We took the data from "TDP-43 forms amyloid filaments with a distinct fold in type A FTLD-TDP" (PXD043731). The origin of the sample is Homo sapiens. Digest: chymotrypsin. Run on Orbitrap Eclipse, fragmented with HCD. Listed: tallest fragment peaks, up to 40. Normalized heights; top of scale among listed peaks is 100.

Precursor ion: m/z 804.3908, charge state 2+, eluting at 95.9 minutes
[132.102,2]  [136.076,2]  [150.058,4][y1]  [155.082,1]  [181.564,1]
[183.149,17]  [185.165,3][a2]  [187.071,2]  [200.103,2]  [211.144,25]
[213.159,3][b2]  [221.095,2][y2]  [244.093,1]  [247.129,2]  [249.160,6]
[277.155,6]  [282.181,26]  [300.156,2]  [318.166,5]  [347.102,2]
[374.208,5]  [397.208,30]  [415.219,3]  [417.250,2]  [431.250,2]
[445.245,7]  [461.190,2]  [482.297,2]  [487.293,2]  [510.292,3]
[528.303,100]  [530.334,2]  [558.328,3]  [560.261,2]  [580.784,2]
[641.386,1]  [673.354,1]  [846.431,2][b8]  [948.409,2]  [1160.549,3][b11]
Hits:
1. IVFDSANVDQAVAGAM | strong
Modifications: none
Mass error: +0.6 ppm
Intensity explained: 6%
Bond coverage: 5 of 15
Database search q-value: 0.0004
Protein: Succinate-semialdehyde dehydrogenase, mitochondrial (ALDH5A1, P51649)
Protein positions: 314-329
Residues whose order the peaks leave open: I1-V2, F3-V8, D9-A11, V12-G14